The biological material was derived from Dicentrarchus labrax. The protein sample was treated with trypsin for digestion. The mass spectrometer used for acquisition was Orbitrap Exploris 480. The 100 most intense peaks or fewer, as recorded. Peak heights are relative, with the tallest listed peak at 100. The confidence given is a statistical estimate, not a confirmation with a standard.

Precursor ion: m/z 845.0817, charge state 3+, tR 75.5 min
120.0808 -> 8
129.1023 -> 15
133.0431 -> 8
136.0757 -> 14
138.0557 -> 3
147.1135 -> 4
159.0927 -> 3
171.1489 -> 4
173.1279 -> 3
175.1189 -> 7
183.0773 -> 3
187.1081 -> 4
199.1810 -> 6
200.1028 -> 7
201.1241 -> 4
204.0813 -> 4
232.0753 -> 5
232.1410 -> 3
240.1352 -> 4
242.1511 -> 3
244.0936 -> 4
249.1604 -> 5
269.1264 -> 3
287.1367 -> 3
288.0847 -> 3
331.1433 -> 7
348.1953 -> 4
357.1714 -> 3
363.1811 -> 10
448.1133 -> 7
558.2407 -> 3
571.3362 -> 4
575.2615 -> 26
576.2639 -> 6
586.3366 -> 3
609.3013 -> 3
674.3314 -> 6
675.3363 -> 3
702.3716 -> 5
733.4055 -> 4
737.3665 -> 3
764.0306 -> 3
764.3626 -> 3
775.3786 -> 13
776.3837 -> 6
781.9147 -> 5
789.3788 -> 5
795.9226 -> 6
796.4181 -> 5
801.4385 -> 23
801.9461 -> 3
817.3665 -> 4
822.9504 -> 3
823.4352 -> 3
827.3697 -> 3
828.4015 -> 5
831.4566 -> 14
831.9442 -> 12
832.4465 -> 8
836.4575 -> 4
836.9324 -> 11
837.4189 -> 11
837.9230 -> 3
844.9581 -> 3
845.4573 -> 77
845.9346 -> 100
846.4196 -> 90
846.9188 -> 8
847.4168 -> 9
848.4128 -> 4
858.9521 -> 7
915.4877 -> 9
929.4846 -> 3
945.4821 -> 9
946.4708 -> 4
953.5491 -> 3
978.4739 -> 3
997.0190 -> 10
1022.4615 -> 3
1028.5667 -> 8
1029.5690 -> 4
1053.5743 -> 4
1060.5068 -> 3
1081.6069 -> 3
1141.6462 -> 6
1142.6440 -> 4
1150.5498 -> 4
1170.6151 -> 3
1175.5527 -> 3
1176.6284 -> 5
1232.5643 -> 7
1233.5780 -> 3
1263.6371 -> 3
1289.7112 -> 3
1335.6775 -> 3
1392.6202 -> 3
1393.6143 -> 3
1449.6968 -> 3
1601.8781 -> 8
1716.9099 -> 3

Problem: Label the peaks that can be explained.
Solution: y1 175.1189, y2 232.1410, y3 363.1811, y5 575.2615, y6 674.3314, y7 775.3786, y9 945.4821, y10 1060.5068, y11 1175.5527, y12 1232.5643, b2 187.1081, b9 915.4877, b10 1028.5667, b11 1141.6462, b11(2+) 571.3362, b14(2+) 737.3665, y5-NH3 558.2407, y8-H2O 828.4015, b3-H2O 240.1352, int. GN(deam)D 288.0847, int. LC(cam)G 331.1433, int. C(cam)GN(deam)D 448.1133, C(cam) immonium 133.0431, y5+i 576.2639, y6+i 675.3363, y7+i 776.3837, b10+i 1029.5690, b11+i 1142.6440, y12+i 1233.5780

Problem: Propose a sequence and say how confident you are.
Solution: VSAEALKTDILC(cam)GN(deam)DVATVPDMGR
Confidence in the match: secure, 98%
Other possibilities: none close

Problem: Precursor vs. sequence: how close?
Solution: Taking 845.0806 as the calculated m/z, the error equals +1.3 ppm.

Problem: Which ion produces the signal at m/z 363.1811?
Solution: That's y3 at m/z 363.1811, in other words the last 3 residues (MGR), charge 1+.

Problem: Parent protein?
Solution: Alpha-2-macroglobulin (LOC127362918, A0A8P4G962), residues 921 to 944.

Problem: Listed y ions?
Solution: y1, y2, y3, y5, y6, y7, y9, y10, y11 and y12.